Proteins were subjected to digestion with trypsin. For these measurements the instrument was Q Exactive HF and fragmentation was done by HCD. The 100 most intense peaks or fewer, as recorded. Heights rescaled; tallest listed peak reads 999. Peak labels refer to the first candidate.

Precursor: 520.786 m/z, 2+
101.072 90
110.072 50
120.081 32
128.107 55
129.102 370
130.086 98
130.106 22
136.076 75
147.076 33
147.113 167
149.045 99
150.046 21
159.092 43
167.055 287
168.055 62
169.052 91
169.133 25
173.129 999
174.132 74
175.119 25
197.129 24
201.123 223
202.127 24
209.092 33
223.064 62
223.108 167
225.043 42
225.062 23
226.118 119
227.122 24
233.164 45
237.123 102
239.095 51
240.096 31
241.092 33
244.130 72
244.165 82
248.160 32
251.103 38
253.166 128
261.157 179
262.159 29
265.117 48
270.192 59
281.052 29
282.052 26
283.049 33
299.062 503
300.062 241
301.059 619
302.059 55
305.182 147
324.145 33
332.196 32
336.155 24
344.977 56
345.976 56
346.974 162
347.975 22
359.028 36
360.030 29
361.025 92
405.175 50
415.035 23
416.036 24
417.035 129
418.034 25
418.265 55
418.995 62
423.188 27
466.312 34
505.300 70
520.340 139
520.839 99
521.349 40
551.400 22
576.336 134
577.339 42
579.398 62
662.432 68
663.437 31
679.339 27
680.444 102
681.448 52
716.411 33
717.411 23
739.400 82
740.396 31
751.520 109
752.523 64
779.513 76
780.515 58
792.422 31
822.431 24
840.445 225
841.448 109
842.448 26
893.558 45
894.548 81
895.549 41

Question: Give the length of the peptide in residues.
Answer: Residue count: 10.

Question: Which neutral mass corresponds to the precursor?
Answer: The calculation (m/z − 1.00728) × 2 returns 1039.557 Da.

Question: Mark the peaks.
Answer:
147.113	y1
248.160	y2
305.182	y3
418.265	y4
505.300	y5
576.336	y6
739.400	y7
840.445	y8
201.123	b2
129.102	y1-18
130.086	y1-17
822.431	y8-18
173.129	a2
336.155	int. TYA
423.188	int. TYAS
136.076	Y immonium
130.106	y1-18 M+1
174.132	a2 M+1
202.127	b2 M+1
577.339	y6 M+1
841.448	y8 M+1
842.448	y8 M+2

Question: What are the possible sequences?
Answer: TVTYASIGTK
Estimated confidence: 99%

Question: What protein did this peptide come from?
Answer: Mastigoneme-like protein (Q8LRM7), residues 116 to 125 (shared; other genes: 1).